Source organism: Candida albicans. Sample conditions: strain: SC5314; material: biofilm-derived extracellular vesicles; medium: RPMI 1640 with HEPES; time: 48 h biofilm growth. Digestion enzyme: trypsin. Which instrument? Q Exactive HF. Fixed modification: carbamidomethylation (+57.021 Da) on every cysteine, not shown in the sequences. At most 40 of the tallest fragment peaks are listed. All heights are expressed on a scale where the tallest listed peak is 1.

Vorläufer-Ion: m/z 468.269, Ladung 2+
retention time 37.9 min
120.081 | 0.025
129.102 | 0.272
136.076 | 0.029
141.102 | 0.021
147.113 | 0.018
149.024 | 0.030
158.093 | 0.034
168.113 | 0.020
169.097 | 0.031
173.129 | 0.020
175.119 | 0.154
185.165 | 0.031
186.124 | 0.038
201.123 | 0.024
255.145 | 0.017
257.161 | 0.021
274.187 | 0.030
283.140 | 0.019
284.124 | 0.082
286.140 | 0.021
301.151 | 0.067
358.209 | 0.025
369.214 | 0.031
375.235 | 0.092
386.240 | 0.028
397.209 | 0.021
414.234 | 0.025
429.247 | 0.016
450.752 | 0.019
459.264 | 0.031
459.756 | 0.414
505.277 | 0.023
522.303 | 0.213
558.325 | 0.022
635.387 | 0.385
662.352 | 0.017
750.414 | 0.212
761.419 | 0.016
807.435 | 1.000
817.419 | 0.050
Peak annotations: 120.08 Imm-F, 158.09 y1-NH3+, 168.11 b2-H2O+, 169.10 b2-NH3+, 173.13 int TV-CO, 175.12 y1+, 186.12 b2+, 201.12 int TV, 257.16 y2-NH3+, 274.19 y2+, 283.14 b3-H2O+, 284.12 b3-NH3+, 286.14 int GDL, 301.15 b3+, 358.21 y3-NH3+, 375.24 y3+, 386.24 a4+, 397.21 b4-NH3+, 414.23 b4+, 459.26 prec-H2O++, 459.76 prec-NH3++, 505.28 y4-NH3+, 522.30 y4+, 635.39 y5+, 662.35 b6+, 750.41 y6+, 761.42 b7+, 807.44 y7+
Ranked matches:
* KGDLFTVR (99%)
Mods: none; Calculated monoisotopic mass: 934.5236 Da; Explained intensity: 85%; Bond coverage: 7 of 7; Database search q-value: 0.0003; Protein: AAA family ATPase (CDC48, Q59WG3); Position in protein: 159-166; Measured neutral mass: 934.523 Da; Order not shown by the fragments: none